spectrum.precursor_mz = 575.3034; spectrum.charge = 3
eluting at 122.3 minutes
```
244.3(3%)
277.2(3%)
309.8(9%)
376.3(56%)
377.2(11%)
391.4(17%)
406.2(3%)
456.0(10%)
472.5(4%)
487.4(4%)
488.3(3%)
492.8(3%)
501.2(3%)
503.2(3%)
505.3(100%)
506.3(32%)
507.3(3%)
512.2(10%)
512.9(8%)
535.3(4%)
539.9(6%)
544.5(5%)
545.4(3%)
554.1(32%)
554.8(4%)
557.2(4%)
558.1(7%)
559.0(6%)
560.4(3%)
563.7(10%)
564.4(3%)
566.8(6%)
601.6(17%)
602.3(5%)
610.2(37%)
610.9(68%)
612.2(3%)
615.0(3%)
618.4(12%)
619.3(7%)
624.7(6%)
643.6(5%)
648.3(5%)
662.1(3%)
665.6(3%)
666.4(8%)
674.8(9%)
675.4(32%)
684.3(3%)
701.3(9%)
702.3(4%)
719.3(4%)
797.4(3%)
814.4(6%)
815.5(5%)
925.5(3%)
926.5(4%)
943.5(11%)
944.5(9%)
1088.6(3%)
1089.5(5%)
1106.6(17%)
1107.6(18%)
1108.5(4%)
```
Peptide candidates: {"ENEQSLLEYLEK(tmt)": "high, 99%"}
Modified residues: a TMT 6/10/11-plex tag on K12
Chemical formula: C73[13C]4H123N16[15N]O27
Theoretical neutral mass: 1722.8879 Da
Intensity explained: 59%
Protein: DNA mismatch repair protein Msh6 (MSH6, P52701)
Precursor neutral mass: 1722.888 Da
Residues the ladder does not order: E1-Q4, S5-L6
Fragment assignments:
y3++: 309.8
y1: 376.3
y1 isotope: 377.2
y4++: 391.4
y5++: 456.0
y2-H2O: 487.4
b4: 501.2
y2: 505.3
y2 isotope: 506.3
y6++: 512.2
b9++: 554.1
b10-H2O++: 601.6
b10++: 610.2
y3: 618.4
b11++: 674.8
b6-NH3: 684.3
b6: 701.3
b6 isotope: 702.3
b7: 814.4
b8: 943.5
b9-NH3: 1089.5
b9: 1106.6

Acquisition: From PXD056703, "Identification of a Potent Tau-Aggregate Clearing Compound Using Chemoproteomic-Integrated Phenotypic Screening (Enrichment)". Sampled organism(s): Homo sapiens. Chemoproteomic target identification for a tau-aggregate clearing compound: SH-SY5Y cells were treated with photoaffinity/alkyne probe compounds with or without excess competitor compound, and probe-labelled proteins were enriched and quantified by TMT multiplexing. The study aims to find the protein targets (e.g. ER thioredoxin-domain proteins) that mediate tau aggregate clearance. Proteins were proteolysed with trypsin. Tandem mass spectra were obtained on Orbitrap Fusion Lumos by means of CID fragmentation. Low-resolution MS/MS; allow 0.5 m/z on fragment masses.